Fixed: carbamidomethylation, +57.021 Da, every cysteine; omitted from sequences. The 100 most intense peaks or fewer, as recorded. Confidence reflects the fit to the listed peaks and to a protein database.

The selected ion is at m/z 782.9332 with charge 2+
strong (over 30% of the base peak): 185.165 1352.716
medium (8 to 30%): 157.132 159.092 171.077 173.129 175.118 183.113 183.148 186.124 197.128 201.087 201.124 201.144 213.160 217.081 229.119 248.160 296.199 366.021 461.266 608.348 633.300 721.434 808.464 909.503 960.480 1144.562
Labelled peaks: 248.160 [y2] | 461.266 [y4] | 608.348 [y5] | 721.434 [y6] | 808.464 [y7] | 909.503 [y8] | 1352.716 [y12] | 213.160 [b2] | 185.165 [a2] | 173.129 [internal SL-CO] | 183.113 [internal SL-H2O] | 201.124 [internal SL] | 217.081 [internal DT] | 229.119 [internal ID]
Peptide call: VIDTNLTSLFNVTK
Match probability: 0.99
Modifications: none; Chemical formula: C70H117N17O23; Theoretical neutral mass: 1563.8508 Da; Mass error: +0.7 ppm; Explained intensity: 64%; Bond coverage: 7 of 13; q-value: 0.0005; Peptide ends: one end was not made by the enzyme

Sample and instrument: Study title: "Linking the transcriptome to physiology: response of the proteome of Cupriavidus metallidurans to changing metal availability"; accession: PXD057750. organism=Cupriavidus metallidurans CH34. Cleavage enzyme: trypsin. Instrument = Orbitrap Exploris 480; fragmentation = HCD.